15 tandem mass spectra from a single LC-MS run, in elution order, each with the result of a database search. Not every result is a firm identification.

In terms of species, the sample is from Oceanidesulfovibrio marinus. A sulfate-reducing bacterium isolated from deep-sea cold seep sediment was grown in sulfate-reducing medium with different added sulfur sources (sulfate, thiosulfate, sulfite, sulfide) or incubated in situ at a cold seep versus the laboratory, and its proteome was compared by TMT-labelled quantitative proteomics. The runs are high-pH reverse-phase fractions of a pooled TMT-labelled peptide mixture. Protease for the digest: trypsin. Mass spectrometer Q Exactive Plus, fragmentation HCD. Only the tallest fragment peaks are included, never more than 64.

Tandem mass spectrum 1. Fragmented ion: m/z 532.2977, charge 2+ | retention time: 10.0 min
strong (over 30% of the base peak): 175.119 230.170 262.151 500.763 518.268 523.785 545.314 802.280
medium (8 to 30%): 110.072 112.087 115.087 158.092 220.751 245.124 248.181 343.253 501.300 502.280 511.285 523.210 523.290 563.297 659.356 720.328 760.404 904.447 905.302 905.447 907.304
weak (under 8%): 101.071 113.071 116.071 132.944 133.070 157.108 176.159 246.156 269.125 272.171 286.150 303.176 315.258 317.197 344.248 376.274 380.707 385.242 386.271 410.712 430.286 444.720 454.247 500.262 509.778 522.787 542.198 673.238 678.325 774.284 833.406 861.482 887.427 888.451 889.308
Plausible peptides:
1) (+229.16)-LSDNTQR via the M+1 peak | 90%
Formula: C40[13C]4H76N13[15N]O16
Intensity explained: 36%
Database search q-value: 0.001
Precursor neutral mass: 1062.581 Da (M+1 peak)
Ions assigned: 101.071 [imm Q]; 112.087 [imm R-NH3]; 157.108 [y1-H2O]; 158.092 [y1-NH3]; 175.119 [y1]; 230.170 [cleaved tag]; 286.150 [y2-NH3]; 303.176 [y2]; 315.258 [a1]; 343.253 [b1]; 430.286 [b2]; 500.262 [y4-H2O]; 518.268 [y4]; 522.787 [precursor-H2O++]; 523.290 [precursor-H2O++ isotope]; 545.314 [b3]; 659.356 [b4]; 720.328 [y6]; 760.404 [b5]

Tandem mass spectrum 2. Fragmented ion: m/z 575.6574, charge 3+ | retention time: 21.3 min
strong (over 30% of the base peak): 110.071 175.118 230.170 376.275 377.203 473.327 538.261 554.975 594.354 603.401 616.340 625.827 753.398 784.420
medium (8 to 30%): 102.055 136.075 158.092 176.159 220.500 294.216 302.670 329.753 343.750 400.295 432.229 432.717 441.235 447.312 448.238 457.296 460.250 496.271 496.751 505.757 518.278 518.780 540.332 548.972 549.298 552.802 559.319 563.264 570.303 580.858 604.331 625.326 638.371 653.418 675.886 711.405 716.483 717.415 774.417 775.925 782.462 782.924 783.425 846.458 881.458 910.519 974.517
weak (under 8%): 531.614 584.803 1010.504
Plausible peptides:
1) (+229.16)-K(+229.16)VLSEGDYAER | 99%
Formula: C70[13C]8H127N17[15N]2O24
Intensity explained: 24%
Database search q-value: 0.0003
Organism: Oceanidesulfovibrio marinus
Precursor neutral mass: 1723.950 Da
Ions assigned: 102.055 [imm E]; 136.075 [imm Y]; 158.092 [y1-NH3]; 175.118 [y1]; 230.170 [cleaved tag]; 294.216 [b1++]; 343.750 [b2++]; 400.295 [b3++]; 538.261 [y4]; 594.354 [b7++]; 675.886 [b8++]; 711.405 [b9++]; 775.925 [b10++]

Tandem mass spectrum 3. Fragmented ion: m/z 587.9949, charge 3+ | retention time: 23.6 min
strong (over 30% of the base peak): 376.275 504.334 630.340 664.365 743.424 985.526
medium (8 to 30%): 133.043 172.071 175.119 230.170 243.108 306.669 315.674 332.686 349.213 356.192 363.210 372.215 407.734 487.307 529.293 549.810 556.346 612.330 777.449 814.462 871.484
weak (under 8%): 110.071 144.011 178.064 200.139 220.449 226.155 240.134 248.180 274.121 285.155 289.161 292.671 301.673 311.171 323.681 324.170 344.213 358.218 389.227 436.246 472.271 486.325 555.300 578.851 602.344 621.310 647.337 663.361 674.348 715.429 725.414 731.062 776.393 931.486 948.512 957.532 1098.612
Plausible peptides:
1) (+229.16)-NQGTIAGNIC(+57.02)QK(+229.16) | 99%
Formula: C68[13C]8H130N20[15N]2O23S
Intensity explained: 73%
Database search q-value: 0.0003
Organism: Oceanidesulfovibrio marinus
Precursor neutral mass: 1760.963 Da
Ions assigned: 133.043 [imm C(cam)]; 172.071 [GN internal]; 230.170 [cleaved tag]; 243.108 [AGN internal]; 274.121 [IC(+57.02) internal]; 285.155 [GNI internal]; 324.170 [y3-NH3++]; 332.686 [y3++]; 344.213 [b1]; 356.192 [IAGN internal]; 376.275 [y1]; 389.227 [y4++]; 472.271 [b2]; 486.325 [y2-H2O]; 487.307 [y2-NH3]; 504.334 [y2]; 529.293 [b3]; 602.344 [a4]; 612.330 [b4-H2O]; 630.340 [b4]; 647.337 [y3-NH3]; 664.365 [y3]; 715.429 [a5]; 725.414 [b5-H2O]; 743.424 [b5]; 777.449 [y4]; 814.462 [b6]; 871.484 [b7]; 931.486 [y6-NH3]; 948.512 [y6]; 957.532 [a8]; 985.526 [b8]; 1098.612 [b9]

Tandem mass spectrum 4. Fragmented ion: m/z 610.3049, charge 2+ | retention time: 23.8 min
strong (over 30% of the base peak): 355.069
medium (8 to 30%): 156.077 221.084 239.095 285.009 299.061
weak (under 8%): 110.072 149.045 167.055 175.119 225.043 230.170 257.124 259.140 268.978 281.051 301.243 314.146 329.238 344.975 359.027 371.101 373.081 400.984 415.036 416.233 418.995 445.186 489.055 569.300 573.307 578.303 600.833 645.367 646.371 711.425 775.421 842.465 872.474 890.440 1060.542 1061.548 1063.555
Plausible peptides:
1) (+229.16)-ADM(+15.99)IVMGTH | 80%
2) other | 20%
Precursor neutral mass: 1218.595 Da
Ions assigned: 110.072 [imm H]; 156.077 [y1]; 230.170 [cleaved tag]; 257.124 [y2]; 314.146 [y3]; 416.233 [b2]; 445.186 [y4]; 578.303 [precursor-CH4SO++]; 711.425 [b5-CH4SO]; 775.421 [b5]; 842.465 [b6-CH4SO]

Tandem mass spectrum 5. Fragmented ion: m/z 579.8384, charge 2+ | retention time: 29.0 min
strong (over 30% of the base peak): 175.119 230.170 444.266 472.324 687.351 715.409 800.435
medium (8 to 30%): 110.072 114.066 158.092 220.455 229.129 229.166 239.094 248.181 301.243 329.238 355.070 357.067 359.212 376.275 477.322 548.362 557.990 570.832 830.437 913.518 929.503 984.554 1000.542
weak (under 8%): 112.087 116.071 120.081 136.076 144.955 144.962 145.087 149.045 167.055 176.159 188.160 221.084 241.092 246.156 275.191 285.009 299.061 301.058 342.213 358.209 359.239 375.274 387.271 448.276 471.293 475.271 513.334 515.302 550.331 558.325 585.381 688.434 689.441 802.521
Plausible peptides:
1) (+229.16)-VN(+0.98)AGDIIAR | 99%
Formula: C47[13C]4H88N13[15N]O16
Intensity explained: 65%
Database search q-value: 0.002
Organism: Oceanidesulfovibrio marinus
Precursor neutral mass: 1157.662 Da
Ions assigned: 112.087 [imm R-NH3]; 158.092 [y1-NH3]; 175.119 [y1]; 229.129 [y2-NH3]; 230.170 [cleaved tag]; 246.156 [y2]; 301.243 [a1]; 329.238 [b1]; 342.213 [y3-NH3]; 358.209 [y7++]; 359.239 [y3]; 444.266 [b2]; 472.324 [y4]; 515.302 [b3]; 570.832 [precursor-H2O++]; 687.351 [b5]; 715.409 [y7]; 800.435 [b6]; 830.437 [y8]; 913.518 [b7]; 984.554 [b8]

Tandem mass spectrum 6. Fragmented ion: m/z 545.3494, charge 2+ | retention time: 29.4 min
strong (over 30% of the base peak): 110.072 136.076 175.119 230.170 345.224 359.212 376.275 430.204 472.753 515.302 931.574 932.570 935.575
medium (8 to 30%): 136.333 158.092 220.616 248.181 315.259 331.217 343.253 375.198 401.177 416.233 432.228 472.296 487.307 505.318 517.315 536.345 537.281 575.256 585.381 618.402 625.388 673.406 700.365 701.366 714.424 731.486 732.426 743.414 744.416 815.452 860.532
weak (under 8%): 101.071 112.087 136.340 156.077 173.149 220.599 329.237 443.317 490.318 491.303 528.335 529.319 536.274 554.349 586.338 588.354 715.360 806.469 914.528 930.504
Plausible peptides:
1) RTTLIEK(+229.16) | 75%
2) other | 25%
Precursor neutral mass: 1088.684 Da
Ions assigned: 112.087 [imm R-NH3]; 230.170 [cleaved tag]; 376.275 [y1]; 487.307 [y2-H2O]; 505.318 [y2]; 536.345 [precursor-H2O++]; 618.402 [y3]; 731.486 [y4]

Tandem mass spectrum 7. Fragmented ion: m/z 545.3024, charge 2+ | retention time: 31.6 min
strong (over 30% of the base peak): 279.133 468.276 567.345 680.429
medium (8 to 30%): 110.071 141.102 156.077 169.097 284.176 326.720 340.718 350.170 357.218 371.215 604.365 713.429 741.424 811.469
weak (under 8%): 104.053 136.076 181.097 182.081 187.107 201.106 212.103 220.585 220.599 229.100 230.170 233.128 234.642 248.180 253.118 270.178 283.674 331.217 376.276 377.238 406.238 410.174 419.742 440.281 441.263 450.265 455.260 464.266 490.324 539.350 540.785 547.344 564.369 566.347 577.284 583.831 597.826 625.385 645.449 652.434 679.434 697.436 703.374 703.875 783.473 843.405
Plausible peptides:
1) (+229.16)-THVIMPY | 98%
Formula: C48[13C]4H81N10[15N]O12S
Intensity explained: 57%
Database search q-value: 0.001
Organism: Oceanidesulfovibrio marinus
Precursor neutral mass: 1088.590 Da
Ions assigned: 104.053 [imm M]; 110.071 [imm H]; 136.076 [imm Y]; 182.081 [y1]; 201.106 [MP-CO internal]; 229.100 [MP internal]; 230.170 [cleaved tag]; 279.133 [y2]; 331.217 [b1]; 340.718 [b4++]; 406.238 [b5++]; 410.174 [y3]; 440.281 [a2]; 450.265 [b2-H2O]; 468.276 [b2]; 539.350 [a3]; 567.345 [b3]; 652.434 [a4]; 680.429 [b4]; 783.473 [a5]; 811.469 [b5]

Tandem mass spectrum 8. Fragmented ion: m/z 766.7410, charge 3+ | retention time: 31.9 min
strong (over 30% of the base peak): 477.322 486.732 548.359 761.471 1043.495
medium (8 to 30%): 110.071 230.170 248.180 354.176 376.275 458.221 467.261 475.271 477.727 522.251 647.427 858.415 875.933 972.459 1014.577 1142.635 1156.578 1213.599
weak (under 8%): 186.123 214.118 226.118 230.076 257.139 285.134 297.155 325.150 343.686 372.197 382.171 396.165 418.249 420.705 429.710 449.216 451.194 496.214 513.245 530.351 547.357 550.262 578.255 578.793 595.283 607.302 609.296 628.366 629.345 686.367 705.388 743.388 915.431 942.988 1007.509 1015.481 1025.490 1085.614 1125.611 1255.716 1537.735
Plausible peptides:
1) (+229.16)-STGPGGGDGGALGAD(-18.01)GVNVATK(+229.16) | 85%
2) other | 15%
Formula: C91[13C]8H162N26[15N]2O34
Intensity explained: 62%
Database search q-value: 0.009
Organism: Oceanidesulfovibrio marinus
Precursor neutral mass: 2297.201 Da
Ions assigned: 186.123 [VN-CO internal]; 214.118 [VN internal]; 230.076 [GGD internal]; 230.170 [cleaved tag]; 325.150 [AD(-18.01)GV internal]; 376.275 [y1]; 418.249 [b2]; 475.271 [b3]; 477.322 [y2]; 530.351 [y3-H2O]; 548.359 [y3]; 628.366 [y11++]; 629.345 [b5]; 647.427 [y4]; 686.367 [b6]; 743.388 [b7]; 761.471 [y5]; 858.415 [b8]; 915.431 [b9]; 972.459 [b10]; 1014.577 [y8]; 1025.490 [b11-H2O]; 1043.495 [b11]; 1085.614 [y9]; 1125.611 [y10-NH3]; 1142.635 [y10]; 1156.578 [b12]; 1213.599 [b13]; 1255.716 [y11]; 1537.735 [b17]

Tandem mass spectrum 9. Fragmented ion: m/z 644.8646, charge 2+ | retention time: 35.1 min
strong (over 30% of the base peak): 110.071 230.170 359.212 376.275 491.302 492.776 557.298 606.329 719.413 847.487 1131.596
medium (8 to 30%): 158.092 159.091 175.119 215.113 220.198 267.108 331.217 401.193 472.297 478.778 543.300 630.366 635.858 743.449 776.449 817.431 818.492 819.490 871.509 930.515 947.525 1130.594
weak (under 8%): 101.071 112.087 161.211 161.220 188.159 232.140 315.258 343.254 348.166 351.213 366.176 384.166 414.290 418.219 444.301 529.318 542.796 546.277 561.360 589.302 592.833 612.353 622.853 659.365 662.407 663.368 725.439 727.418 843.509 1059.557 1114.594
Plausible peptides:
1) (+229.16)-EIGTIQWGR | 99%
Formula: C55[13C]4H94N15[15N]O16
Intensity explained: 32%
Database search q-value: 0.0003
Organism: Oceanidesulfovibrio marinus
Precursor neutral mass: 1287.715 Da
Ions assigned: 101.071 [imm Q]; 112.087 [imm R-NH3]; 158.092 [y1-NH3]; 159.091 [imm W]; 175.119 [y1]; 215.113 [y2-NH3]; 230.170 [cleaved tag]; 232.140 [y2]; 331.217 [a1]; 359.212 [b1]; 401.193 [y3-NH3]; 418.219 [y3]; 444.301 [a2]; 472.297 [b2]; 529.318 [b3]; 546.277 [y4]; 612.353 [b4-H2O]; 630.366 [b4]; 635.858 [precursor-H2O++]; 659.365 [y5]; 725.439 [b5-H2O]; 743.449 [b5]; 817.431 [y7]; 843.509 [a6]; 871.509 [b6]; 930.515 [y8]

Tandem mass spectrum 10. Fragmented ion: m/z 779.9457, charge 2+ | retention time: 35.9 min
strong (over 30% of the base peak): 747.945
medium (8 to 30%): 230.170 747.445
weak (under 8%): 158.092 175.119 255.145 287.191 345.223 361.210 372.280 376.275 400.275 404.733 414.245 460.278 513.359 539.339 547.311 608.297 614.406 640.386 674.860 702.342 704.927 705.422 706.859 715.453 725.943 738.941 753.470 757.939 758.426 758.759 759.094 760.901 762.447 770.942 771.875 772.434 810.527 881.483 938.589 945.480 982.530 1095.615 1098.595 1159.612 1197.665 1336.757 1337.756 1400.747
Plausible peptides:
1) (+229.16)-MVSITPVGEAAPR via the M+2 peak | 55%
2) (+229.16)-MVSPPRPFSRR | 10%
3) other | 35%
Different peptides fit this precursor.
Precursor neutral mass: 1557.877 Da (M+2 peak)
Ions assigned for the first candidate: 158.092 [y1-NH3]; 175.119 [y1]; 230.170 [cleaved tag]; 255.145 [y2-NH3]; 361.210 [b1]; 414.245 [y4]; 460.278 [b2]; 547.311 [b3]

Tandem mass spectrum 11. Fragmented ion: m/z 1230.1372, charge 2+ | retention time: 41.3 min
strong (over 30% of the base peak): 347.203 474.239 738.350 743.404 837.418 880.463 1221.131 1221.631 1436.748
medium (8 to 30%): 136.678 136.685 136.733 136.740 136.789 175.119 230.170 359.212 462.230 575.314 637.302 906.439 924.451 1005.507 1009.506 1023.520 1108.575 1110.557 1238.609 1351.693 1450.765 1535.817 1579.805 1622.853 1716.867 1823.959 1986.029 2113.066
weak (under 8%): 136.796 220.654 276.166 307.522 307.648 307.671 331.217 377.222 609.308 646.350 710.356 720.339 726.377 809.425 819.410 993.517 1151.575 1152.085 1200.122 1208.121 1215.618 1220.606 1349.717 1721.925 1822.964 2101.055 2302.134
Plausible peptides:
1) (+229.16)-EDYTVSVSQIVEHPALDATR | 99%
Formula: C104[13C]4H172N27[15N]O37
Intensity explained: 88%
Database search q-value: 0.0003
Precursor neutral mass: 2458.260 Da
Ions assigned: 175.119 [y1]; 230.170 [cleaved tag]; 276.166 [y2]; 331.217 [a1]; 347.203 [y3]; 359.212 [b1]; 462.230 [y4]; 474.239 [b2]; 575.314 [y5]; 609.308 [a3]; 637.302 [b3]; 646.350 [y6]; 710.356 [a4]; 720.339 [b4-H2O]; 726.377 [y7-NH3]; 738.350 [b4]; 743.404 [y7]; 809.425 [a5]; 819.410 [b5-H2O]; 837.418 [b5]; 880.463 [y8]; 906.439 [b6-H2O]; 924.451 [b6]; 993.517 [y18++]; 1005.507 [b7-H2O]; 1009.506 [y9]; 1023.520 [b7]; 1108.575 [y10]; 1110.557 [b8]; 1220.606 [b9-H2O]; 1221.131 [precursor-H2O++]; 1221.631 [precursor-NH3++]; 1238.609 [b9]; 1349.717 [y12]; 1351.693 [b10]; 1436.748 [y13]; 1450.765 [b11]; 1535.817 [y14]; 1579.805 [b12]; 1622.853 [y15]; 1716.867 [b13]; 1721.925 [y16]; 1822.964 [y17]; 1823.959 [y17 isotope]; 1986.029 [y18]; 2101.055 [y19]; 2113.066 [b17]

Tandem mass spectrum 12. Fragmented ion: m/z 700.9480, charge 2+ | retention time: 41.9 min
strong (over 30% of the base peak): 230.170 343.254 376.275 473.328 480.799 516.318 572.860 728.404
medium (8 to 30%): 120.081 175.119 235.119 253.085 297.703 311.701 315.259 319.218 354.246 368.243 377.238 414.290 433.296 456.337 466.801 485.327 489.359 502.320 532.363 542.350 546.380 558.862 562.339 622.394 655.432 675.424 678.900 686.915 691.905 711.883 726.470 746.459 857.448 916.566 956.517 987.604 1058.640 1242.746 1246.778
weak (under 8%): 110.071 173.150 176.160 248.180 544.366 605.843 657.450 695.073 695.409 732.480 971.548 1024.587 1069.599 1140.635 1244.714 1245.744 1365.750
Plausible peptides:
1) (+229.16)-LAAGLALEGK(+229.16) | 99%
Formula: C58[13C]8H115N13[15N]2O17
Intensity explained: 34%
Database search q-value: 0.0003
Organism: Oceanidesulfovibrio marinus
Precursor neutral mass: 1399.881 Da
Ions assigned: 230.170 [cleaved tag]; 315.259 [a1]; 343.254 [b1]; 376.275 [y1]; 414.290 [b2]; 433.296 [y2]; 485.327 [b3]; 542.350 [b4]; 562.339 [y3]; 655.432 [b5]; 675.424 [y4]; 726.470 [b6]; 746.459 [y5]; 916.566 [y7]; 987.604 [y8]; 1058.640 [y9]

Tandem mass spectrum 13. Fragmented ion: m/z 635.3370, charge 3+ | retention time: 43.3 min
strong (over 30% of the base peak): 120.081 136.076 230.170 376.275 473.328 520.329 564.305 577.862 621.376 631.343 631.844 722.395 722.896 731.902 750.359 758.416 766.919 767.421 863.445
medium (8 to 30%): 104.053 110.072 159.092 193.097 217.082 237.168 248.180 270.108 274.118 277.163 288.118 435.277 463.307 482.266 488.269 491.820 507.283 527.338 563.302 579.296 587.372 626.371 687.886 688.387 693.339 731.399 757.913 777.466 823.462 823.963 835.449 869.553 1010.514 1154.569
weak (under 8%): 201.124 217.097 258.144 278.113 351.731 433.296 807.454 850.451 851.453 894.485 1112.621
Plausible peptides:
1) (+229.16)-SFNDGLFSGYNPK(+229.16) | 98%
Formula: C82[13C]8H132N18[15N]2O25
Intensity explained: 34%
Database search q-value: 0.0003
Organism: Oceanidesulfovibrio marinus
Precursor neutral mass: 1902.989 Da
Ions assigned: 120.081 [imm F]; 136.076 [imm Y]; 230.170 [cleaved tag]; 237.168 [y2++]; 376.275 [y1]; 473.328 [y2]; 587.372 [y3]; 693.339 [b4]; 750.359 [b5]; 807.454 [y5]; 835.449 [a6]; 863.445 [b6]; 894.485 [y6]; 1010.514 [b7]; 1154.569 [b9]

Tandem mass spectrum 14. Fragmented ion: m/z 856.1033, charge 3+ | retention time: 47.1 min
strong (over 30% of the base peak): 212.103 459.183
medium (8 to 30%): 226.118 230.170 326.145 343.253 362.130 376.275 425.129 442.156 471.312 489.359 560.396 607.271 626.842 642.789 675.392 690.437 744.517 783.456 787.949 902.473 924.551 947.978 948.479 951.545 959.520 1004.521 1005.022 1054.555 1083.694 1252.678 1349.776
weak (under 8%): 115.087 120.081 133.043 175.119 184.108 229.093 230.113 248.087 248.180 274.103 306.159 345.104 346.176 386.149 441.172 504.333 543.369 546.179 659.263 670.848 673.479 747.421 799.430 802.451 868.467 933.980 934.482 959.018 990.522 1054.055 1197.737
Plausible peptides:
1) (+229.16)-LTVFPHPVTGAPQC(+57.02)C(+57.02)LVPNND via the M+1 peak | 99%
Formula: C110[13C]4H178N29[15N]O33S2
Intensity explained: 59%
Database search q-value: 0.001
Organism: Oceanidesulfovibrio marinus
Precursor neutral mass: 2565.288 Da (M+1 peak)
Ions assigned: 120.081 [imm F]; 133.043 [imm C(cam)]; 212.103 [TGA-H2O internal]; 226.118 [GAP internal]; 230.113 [TGA internal]; 230.170 [cleaved tag]; 248.087 [y2]; 326.145 [PNN internal]; 343.253 [b1]; 345.104 [y3-NH3]; 362.130 [y3]; 386.149 [PQC(+57.02) internal]; 441.172 [y4-H2O]; 442.156 [y4-NH3]; 459.183 [y4]; 543.369 [b3]; 546.179 [PQC(+57.02)C(+57.02) internal]; 659.263 [PQC(+57.02)C(+57.02)L internal]; 675.392 [b11++]; 690.437 [b4]; 787.949 [b13++]; 924.551 [b6]; 947.978 [b15++]; 948.479 [b15++ isotope]; 1004.521 [b16++]; 1005.022 [b16++ isotope]; 1054.055 [b17++]; 1054.555 [b17++ isotope]; 1349.776 [b11]

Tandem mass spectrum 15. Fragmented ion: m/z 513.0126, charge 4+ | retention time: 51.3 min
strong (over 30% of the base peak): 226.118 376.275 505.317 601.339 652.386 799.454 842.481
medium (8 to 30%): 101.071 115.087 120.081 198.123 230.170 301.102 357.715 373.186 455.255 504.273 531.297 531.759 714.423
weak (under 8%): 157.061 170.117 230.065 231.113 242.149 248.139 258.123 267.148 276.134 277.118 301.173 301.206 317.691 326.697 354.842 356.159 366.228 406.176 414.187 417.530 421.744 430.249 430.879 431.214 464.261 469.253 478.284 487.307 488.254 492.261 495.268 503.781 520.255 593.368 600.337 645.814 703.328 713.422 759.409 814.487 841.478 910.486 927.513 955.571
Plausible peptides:
1) (+229.16)-AETLDIDPQFFEK(+229.16) and a calcium ion in place of two protons (+37.947 Da), position not fixed by the fragments | 90%
Organism: Oceanidesulfovibrio marinus
Precursor neutral mass: 2048.021 Da
Ions assigned: 101.071 [imm Q]; 120.081 [imm F]; 198.123 [PQ-CO internal]; 226.118 [PQ internal]; 230.170 [cleaved tag]; 248.139 [QF-CO internal]; 276.134 [QF internal]; 277.118 [FE internal]; 301.206 [b1]; 317.691 [y3-H2O++]; 326.697 [y3++]; 373.186 [PQF internal]; 376.275 [y1]; 430.249 [b2]; 455.255 [y5-H2O++]; 464.261 [y5++]; 487.307 [y2-H2O]; 503.781 [y6-H2O++]; 504.273 [y6-NH3++]; 505.317 [y2]; 520.255 [PQFF internal]; 531.297 [b3]; 645.814 [y8++]; 652.386 [y3]; 703.328 [y9++]; 759.409 [b5]; 799.454 [y4]; 910.486 [y5-NH3]; 927.513 [y5]